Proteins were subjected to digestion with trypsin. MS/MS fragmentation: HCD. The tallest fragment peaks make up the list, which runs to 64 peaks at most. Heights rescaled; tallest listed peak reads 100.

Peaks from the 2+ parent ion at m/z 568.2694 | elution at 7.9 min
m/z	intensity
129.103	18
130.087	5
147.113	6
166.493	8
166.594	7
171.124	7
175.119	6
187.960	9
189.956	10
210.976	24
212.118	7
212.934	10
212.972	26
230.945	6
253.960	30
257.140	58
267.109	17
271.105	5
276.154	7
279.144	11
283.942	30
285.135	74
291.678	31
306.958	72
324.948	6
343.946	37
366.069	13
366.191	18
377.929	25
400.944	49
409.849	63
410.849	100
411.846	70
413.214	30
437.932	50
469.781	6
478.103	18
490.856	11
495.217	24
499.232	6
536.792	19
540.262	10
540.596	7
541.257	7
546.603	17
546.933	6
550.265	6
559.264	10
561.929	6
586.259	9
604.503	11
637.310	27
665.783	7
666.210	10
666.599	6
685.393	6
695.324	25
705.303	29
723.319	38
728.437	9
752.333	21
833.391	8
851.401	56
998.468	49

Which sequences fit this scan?
HFVDSHHQ[Deamidated]K
Estimated probability: 99%

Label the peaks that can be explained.
y1	147.113
y2	276.154
y3	413.214
y4	550.265
y5	637.310
y6	752.333
y7	851.401
y8	998.468
b2	285.135
b4	499.232
b5	586.259
b6	723.319
b8++	495.217
y1-H2O	129.103
y1-NH3	130.087
y7-H2O	833.391
b3-H2O	366.191
b6-H2O	705.303
a2	257.140
a6	695.324
precursor-H2O++	559.264

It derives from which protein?
Staphylococcal nuclease domain-containing protein 1 (SND1, Q7KZF4), residues 185 to 193.

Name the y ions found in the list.
y1, y2, y3, y4, y5, y6, y7 and y8.

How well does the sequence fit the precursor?
The calculated m/z is 568.2676, so the error is +3.2 ppm.

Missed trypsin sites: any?
No missed sites.